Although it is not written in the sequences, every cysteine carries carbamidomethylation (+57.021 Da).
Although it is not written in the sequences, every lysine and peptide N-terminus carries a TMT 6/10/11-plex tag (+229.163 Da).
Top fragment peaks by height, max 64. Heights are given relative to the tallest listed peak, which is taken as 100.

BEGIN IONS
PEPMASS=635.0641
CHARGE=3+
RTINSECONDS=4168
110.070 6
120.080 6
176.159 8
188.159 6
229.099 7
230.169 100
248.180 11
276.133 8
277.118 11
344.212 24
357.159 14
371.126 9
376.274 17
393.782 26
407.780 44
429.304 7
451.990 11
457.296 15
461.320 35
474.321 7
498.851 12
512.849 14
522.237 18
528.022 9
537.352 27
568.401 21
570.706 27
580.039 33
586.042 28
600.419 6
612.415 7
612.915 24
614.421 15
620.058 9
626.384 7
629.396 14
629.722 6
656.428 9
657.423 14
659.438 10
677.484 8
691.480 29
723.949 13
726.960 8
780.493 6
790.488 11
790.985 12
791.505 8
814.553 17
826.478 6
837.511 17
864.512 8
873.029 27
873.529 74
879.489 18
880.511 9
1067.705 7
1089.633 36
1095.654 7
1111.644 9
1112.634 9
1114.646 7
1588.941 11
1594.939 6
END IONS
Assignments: y4 at 522.237, y5 at 879.489, y7 at 1089.633, y8^2+ at 723.949, y9^2+ at 780.493, b1 at 344.212, b2 at 457.296, b3 at 814.553, b3^2+ at 407.780, b5^2+ at 512.849, b6^2+ at 691.480, y2-18 at 276.133, y2-17 at 277.118, a2 at 429.304, int. PMQ at 357.159, int. LKP at 568.401, F immonium at 120.080, intact tag at 230.169
Matches:
- NLKPIKPMQF (confidence 99%)
Mods: only the fixed ones
Chemical formula: C81[13C]12H154N17[15N]3O19S
Explained intensity: 39%
Bond coverage: 5 of 9
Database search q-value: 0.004
Neutral mass: 1902.170 Da
Peptide ends: one end was not made by the enzyme
Order not fixed by the main ion series: P4-I5, P7-F10

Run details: The study covers Homo sapiens and Mus musculus. Experimental condition: method: TMT isobaric labelling, high pH reversed-phase fractionation, nanoLC-MS/MS DDA; fraction: fraction 7. Digested with trypsin. MS/MS fragmentation: HCD.